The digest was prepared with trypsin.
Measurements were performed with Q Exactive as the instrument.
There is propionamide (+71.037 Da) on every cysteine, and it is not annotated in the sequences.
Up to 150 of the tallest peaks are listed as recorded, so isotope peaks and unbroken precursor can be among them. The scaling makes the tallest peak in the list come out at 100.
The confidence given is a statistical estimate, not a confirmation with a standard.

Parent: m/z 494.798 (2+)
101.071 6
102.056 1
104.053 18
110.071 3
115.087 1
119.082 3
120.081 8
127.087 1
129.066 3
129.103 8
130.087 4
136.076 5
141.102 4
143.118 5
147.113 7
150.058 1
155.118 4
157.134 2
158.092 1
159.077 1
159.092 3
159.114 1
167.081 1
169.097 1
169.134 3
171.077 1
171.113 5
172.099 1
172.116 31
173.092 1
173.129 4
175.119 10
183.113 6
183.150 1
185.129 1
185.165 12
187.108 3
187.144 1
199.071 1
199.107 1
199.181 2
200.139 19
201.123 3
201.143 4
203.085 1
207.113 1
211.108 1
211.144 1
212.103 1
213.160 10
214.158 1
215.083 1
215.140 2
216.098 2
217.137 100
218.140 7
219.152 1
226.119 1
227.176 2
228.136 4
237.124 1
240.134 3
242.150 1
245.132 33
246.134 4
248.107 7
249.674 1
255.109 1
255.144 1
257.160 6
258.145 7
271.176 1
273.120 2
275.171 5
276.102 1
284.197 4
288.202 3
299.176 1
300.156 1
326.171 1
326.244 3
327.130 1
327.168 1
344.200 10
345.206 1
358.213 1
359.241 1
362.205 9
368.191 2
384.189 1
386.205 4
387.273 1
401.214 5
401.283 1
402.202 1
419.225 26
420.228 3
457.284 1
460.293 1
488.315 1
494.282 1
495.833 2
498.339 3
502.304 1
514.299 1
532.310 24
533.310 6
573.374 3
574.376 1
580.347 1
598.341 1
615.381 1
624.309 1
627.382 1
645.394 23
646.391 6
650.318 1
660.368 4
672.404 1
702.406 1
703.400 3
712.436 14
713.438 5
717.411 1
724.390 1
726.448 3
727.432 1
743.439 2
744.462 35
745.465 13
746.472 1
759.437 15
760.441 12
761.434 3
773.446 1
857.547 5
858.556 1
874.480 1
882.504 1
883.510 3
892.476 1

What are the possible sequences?
MIVLIGSQK
Conf.: 0.99
Other possibilities: none in contention

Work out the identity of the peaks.
147.113 y1, 275.171 y2, 362.205 y3, 419.225 y4, 532.310 y5, 645.394 y6, 744.462 y7, 857.547 y8, 245.132 b2, 344.200 b3, 457.284 b4, 129.103 y1-H2O, 130.087 y1-NH3, 257.160 y2-H2O, 258.145 y2-NH3, 401.214 y4-H2O, 402.202 y4-NH3, 514.299 y5-H2O, 726.448 y7-H2O, 727.432 y7-NH3, 217.137 a2, 143.118 internal-IG-CO, 171.113 internal-IG, 185.165 internal-IV-CO, 199.181 internal-LI-CO, 213.160 internal-IV, 216.098 internal-SQ, 227.176 internal-LI, 255.109 internal-GSQ-H2O, 273.120 internal-GSQ, 284.197 internal-LIG, 326.244 internal-IVL, 386.205 internal-IGSQ, 101.071 imm Q, 104.053 imm M, 218.140 a2 iso1, 246.134 b2 iso1, 345.206 b3 iso1, 420.228 y4 iso1, 533.310 y5 iso1, 646.391 y6 iso1, 745.465 y7 iso1, 746.472 y7 iso2, 858.556 y8 iso1

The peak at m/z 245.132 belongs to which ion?
m/z 245.132 is b2: the first 2 residues (MI), charge 1+.

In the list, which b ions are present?
b2, b3 and b4.

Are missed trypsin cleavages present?
None.

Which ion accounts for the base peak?
The peak at m/z 217.137 is assigned to a2, which represents the first 2 residues (MI), charge 1+, minus CO.